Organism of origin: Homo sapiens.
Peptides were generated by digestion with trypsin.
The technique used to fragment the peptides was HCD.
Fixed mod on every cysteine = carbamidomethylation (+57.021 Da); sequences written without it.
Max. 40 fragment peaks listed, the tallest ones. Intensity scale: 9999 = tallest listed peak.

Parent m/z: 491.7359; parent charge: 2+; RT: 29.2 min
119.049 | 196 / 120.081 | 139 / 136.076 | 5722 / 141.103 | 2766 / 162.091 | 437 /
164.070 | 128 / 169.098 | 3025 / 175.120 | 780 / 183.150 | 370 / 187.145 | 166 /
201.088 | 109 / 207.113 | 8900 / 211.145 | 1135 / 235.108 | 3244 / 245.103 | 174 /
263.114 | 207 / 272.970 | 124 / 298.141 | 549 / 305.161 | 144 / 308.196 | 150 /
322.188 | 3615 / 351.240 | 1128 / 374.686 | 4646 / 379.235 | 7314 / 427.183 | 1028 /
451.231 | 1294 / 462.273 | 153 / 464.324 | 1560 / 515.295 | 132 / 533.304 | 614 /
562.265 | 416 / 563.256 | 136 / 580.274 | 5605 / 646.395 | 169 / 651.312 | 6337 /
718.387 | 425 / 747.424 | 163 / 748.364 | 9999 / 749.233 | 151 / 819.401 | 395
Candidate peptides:
  YAPAEQ[Deamidated]FR - 99%
Formula: C45H63N11O14
Calculated monoisotopic mass: 981.4556 Da
Matched intensity: 80%
Bond coverage: 7 of 7
Interpreted peaks:
120.08  imm(F)
136.08  imm(Y)
141.10  int. AP-CO
169.10  int. AP
175.12  y1
201.09  int. AE
207.11  a2
235.11  b2
298.14  int. PAE
305.16  y2-NH3
322.19  y2
374.69  y6^2
427.18  int. PAEQ[Deamidated]
451.23  y3
562.27  y4-H2O
580.27  y4
651.31  y5
748.36  y6
819.40  y7